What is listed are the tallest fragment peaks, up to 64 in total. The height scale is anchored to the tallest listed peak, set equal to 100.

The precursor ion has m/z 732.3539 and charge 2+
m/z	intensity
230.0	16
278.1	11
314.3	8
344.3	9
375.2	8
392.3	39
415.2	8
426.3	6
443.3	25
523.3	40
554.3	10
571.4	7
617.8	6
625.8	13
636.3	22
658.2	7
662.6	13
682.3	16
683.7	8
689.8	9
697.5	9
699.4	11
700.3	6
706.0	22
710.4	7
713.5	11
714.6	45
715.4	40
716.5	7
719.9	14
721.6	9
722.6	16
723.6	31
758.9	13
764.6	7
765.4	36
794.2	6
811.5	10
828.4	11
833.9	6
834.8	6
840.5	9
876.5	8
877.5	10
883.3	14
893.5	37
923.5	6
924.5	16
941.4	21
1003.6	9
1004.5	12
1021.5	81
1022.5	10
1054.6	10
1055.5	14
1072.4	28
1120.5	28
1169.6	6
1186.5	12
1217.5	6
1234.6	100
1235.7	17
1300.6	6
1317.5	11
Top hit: TQNVQQELMNMK (0.99)
Calculated monoisotopic mass: 1462.6908 Da | Error: +1.6 ppm | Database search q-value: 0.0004 | Observed mass: 1462.693 Da | Order not fixed by the main ion series: T1-Q2
Matched peaks: 230.0 b2; 278.1 y2; 344.3 b3; 392.3 y3; 415.2 a4; 426.3 b4-NH3; 443.3 b4; 523.3 y4; 554.3 b5-NH3; 571.4 b5; 617.8 y10++; 636.3 y5; 682.3 b6-NH3; 699.4 b6; 700.3 b6 13C; 723.6 p-H2O++; 765.4 y6; 828.4 b7; 893.5 y7; 923.5 b8-H2O; 924.5 b8-NH3; 941.4 b8; 1004.5 y8-NH3; 1021.5 y8; 1022.5 y8 13C; 1054.6 b9-H2O; 1055.5 b9-NH3; 1072.4 b9; 1120.5 y9; 1169.6 b10-NH3; 1186.5 b10; 1217.5 y10-NH3; 1234.6 y10; 1235.7 y10 13C; 1300.6 b11-NH3; 1317.5 b11

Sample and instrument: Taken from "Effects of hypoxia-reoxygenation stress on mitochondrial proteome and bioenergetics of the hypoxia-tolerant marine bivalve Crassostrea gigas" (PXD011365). Sample origin: Magallana gigas. Protease for the digest: trypsin. Fragmentation method: CID. Fragments were measured at unit resolution, so match them within 0.5 m/z.